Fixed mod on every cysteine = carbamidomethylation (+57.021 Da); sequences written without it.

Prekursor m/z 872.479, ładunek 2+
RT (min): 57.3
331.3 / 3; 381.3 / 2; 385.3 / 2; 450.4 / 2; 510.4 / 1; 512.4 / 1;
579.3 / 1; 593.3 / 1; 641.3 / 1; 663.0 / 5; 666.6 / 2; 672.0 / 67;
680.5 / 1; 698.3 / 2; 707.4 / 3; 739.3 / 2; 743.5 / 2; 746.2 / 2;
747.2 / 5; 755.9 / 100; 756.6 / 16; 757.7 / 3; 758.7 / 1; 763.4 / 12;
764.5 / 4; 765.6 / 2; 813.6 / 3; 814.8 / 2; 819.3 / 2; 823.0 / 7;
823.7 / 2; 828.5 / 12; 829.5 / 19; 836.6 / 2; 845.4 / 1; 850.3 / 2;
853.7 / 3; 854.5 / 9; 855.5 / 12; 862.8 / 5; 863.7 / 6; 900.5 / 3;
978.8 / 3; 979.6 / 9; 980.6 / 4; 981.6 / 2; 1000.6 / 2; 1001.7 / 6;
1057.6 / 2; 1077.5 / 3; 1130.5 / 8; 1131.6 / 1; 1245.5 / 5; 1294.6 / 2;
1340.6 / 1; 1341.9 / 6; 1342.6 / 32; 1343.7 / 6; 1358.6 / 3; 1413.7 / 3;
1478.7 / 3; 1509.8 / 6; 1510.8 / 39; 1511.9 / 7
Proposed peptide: VK(+6)PAPDETSFSEALLK(+6)
Estimated confidence: 99%
Could also be: none close
PTMs: a heavy SILAC label on K2 and a heavy SILAC label on K16
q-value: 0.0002
From protein: Interleukin enhancer-binding factor 2 (Ilf2, Q9CXY6)
Precursor neutral mass: 1742.943 Da
Matched peaks: 331.3 = b3; 579.3 = y5; 672.0 = y12 2+; 707.4 = y13 2+; 755.9 = y14 2+; 813.6 = y7; 814.8 = y7 isotope; 823.0 = y15 2+; 900.5 = y8; 1001.7 = y9; 1130.5 = y10; 1131.6 = y10 isotope; 1245.5 = y11; 1294.6 = b12; 1342.6 = y12; 1343.7 = y12 isotope; 1413.7 = y13; 1478.7 = b14; 1510.8 = y14; 1511.9 = y14 isotope

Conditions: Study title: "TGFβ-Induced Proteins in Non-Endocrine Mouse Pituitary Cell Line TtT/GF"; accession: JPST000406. Origin (species): Mus musculus. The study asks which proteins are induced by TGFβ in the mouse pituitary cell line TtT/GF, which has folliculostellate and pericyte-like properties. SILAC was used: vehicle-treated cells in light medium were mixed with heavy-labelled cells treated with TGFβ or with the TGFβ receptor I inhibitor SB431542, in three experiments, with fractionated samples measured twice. Sample conditions: strain: TtT/GF; material: cultured cells; silac mix: vehicle (light) and TGFβ (heavy); fraction: fraction 5. Digestion enzyme: trypsin. The measurements were made on LTQ Orbitrap. Fragment tolerance: 0.5 m/z.